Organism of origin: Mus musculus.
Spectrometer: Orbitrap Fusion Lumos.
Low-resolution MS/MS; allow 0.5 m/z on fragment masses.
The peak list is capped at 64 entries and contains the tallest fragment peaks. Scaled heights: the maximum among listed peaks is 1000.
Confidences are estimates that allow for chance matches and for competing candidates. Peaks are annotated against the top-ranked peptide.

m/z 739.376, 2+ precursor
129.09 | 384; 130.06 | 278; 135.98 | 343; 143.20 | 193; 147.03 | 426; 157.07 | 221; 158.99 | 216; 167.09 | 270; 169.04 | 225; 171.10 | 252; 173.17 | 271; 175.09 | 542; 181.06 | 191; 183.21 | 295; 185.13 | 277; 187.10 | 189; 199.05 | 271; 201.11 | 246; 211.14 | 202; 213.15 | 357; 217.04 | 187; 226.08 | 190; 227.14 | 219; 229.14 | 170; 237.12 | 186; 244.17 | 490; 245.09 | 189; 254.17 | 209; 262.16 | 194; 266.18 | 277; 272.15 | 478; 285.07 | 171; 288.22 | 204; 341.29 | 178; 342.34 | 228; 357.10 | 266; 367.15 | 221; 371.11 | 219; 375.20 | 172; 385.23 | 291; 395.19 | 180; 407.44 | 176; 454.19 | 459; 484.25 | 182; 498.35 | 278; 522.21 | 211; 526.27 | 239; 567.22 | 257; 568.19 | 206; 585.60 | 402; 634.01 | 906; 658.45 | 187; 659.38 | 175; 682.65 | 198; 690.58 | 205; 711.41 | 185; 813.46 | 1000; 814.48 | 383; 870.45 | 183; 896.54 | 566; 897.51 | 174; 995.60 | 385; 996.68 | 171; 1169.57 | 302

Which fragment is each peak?
157.07	y1-H2O
175.09	y1
201.11	a2
211.14	b2-H2O
229.14	b2
244.17	y2-H3PO4
342.34	y2
357.10	a3 or y3-H3PO4
367.15	b3-H2O
385.23	b3
498.35	b4
634.01	y11-H3PO4^2+
690.58	precursor-H3PO4^2+
995.60	y9-H3PO4
996.68	y9-H3PO4 isotope

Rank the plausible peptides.
IDRLPAEDLIS[+79.9663]R
Est. probability: 99%

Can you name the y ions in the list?
y1 and y2.